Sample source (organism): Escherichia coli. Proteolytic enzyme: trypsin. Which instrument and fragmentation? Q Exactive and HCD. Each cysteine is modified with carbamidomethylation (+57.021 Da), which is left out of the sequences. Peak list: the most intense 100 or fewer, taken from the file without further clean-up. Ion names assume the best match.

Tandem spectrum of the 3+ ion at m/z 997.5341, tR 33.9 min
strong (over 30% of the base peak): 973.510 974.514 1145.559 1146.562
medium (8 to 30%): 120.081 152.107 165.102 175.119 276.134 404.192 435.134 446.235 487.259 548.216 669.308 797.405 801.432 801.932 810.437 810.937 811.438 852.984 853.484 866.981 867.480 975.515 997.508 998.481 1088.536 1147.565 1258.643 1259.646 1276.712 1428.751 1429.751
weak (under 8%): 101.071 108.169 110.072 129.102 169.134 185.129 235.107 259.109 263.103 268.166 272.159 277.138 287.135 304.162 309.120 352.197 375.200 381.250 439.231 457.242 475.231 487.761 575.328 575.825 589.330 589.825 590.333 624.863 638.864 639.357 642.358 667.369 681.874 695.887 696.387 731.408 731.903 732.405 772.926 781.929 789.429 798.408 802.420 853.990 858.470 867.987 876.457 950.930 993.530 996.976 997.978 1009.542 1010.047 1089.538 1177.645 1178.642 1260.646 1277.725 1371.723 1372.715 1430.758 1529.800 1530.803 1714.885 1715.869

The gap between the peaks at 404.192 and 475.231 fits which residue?
It works out to 71.039, which fits alanine (A) (residue mass 71.037).

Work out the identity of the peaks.
immonium Q	101.07
immonium H	110.07
immonium F	120.08
y1	175.12
int(AL)	185.13
int(SF)	235.11
b2-17	259.11
int(K[+68.0262]A)	268.17
int(TGL)	272.16
b2	276.13
b2 M+1	277.14
y2-17	287.14
y2	304.16
y3	375.20
int(PVAL)	381.25
b3	404.19
y4	446.24
b4	475.23
y8^2	487.26
y8^2 M+1	487.76
b11^2	589.33
b12^2	638.86
y5	642.36
b13^2	667.37
b6	669.31
b14^2	695.89
b14^2 M+1	696.39
b15^2	731.41
b15^2 M+1	731.90
b15^2 M+2	732.41
b16-18^2	772.93
b16^2	781.93
y6	789.43
b7	797.41
b7 M+1	798.41
b17-18^2	801.43
b17-18^2 M+1	801.93
b17^2	810.44
b17^2 M+1	810.94
b17^2 M+2	811.44
b18-17^2	858.47
b18^2	866.98
b18^2 M+1	867.48
b18^2 M+2	867.99
y7	876.46
y8	973.51
y8 M+1	974.51
y8 M+2	975.52
b9	993.53
b21^2	1009.54
b21^2 M+1	1010.05
y9	1088.54
y9 M+1	1089.54
y10	1145.56
y10 M+1	1146.56
y10 M+2	1147.57
b11	1177.65
b11 M+1	1178.64
y11	1258.64
y11 M+1	1259.65
y11 M+2	1260.65
b12	1276.71
b12 M+1	1277.73
y12	1371.72
y12 M+1	1372.72
y13	1428.75
y13 M+1	1429.75
y13 M+2	1430.76
y14	1529.80
y14 M+1	1530.80
y17	1714.89

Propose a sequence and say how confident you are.
#1 FQQAGHKPVALVGGATGLIGDPSFK[+68.0262]AAER	0.99